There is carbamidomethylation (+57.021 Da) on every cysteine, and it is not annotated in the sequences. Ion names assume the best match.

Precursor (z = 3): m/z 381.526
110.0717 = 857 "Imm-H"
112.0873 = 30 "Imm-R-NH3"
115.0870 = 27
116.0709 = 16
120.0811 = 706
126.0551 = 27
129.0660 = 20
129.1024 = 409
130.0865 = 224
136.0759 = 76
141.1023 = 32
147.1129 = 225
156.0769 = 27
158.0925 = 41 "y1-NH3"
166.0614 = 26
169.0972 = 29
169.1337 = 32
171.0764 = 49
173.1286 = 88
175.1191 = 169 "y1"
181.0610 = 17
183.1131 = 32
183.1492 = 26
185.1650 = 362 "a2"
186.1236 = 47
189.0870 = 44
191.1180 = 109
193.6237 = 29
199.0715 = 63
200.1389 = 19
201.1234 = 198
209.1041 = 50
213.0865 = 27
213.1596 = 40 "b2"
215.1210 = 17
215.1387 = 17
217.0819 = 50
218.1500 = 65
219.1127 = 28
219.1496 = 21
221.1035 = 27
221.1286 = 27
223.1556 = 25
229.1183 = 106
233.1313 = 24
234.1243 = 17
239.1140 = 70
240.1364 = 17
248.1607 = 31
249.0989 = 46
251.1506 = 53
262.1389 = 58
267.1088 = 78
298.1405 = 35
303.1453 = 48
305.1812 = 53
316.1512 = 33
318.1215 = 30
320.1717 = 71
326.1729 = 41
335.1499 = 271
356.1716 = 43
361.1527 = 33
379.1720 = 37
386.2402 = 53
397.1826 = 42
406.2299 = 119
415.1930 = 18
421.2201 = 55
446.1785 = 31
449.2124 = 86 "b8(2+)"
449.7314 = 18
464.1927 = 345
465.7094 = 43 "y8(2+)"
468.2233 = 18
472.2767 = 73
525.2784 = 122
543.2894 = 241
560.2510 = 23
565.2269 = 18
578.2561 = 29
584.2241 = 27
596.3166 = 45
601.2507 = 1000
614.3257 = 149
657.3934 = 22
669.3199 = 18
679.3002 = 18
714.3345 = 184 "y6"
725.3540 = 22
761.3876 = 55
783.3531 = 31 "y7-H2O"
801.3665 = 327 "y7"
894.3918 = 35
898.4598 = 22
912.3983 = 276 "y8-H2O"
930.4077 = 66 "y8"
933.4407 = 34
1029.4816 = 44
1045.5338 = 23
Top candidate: VLESSHM[+15.9949]PAR [98%]
PTMs: oxidation on M7; Formula: C47H79N15O16S; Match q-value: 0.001; Residues the ladder does not order: V1-L2, S5-P8

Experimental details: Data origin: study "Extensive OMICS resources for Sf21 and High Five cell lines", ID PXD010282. Species listed for the study: Spodoptera frugiperda and Trichoplusia ni. Recorded for this sample: strain: Sf21; material: cells; extract: tryptic peptides, high pH reversed-phase prefractionated; method: MaxQuant Andromeda peak list, HCD FTMS. Digestion protease: trypsin. The peak lists were processed by MaxQuant, which moves fragments of known charge to their 1+ m/z.